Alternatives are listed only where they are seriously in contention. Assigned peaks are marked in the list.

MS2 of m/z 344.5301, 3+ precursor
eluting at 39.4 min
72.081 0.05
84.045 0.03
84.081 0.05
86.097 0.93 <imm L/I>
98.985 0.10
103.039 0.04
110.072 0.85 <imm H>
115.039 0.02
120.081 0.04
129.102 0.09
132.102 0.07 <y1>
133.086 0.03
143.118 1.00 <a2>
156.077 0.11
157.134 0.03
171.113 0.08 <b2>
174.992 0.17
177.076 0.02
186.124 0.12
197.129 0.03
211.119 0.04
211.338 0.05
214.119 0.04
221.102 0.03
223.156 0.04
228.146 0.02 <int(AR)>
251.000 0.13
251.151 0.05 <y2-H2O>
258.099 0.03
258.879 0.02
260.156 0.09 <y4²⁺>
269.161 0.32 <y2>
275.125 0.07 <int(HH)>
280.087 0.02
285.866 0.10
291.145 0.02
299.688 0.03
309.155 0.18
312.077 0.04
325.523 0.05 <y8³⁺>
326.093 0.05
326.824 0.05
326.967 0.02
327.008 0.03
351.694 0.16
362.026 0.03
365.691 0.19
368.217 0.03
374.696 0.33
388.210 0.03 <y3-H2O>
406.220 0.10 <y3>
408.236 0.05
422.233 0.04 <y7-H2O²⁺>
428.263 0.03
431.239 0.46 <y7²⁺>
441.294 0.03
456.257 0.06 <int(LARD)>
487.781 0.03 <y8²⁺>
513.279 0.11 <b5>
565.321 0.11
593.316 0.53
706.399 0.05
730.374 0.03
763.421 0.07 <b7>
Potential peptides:
* GLARDIHHI (highly likely)
Mods: none
Elemental formula: C45H74N16O12
Intensity explained: 56%
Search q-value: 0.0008
Source protein: Fibroblast growth factor receptor 1 (FGFR1, P11362)
Observed mass: 1030.568 Da
Stretches of unproven order: A3-D5

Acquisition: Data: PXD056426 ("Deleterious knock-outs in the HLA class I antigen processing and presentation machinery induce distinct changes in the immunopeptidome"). This one is from Homo sapiens. Experimental condition: strain: HAP1; material: cultured cells; extract: HLA class I immunopeptides (W6/32 immunoprecipitation). Enzyme: none (no digestion step). Instrument: Q Exactive HF, HCD.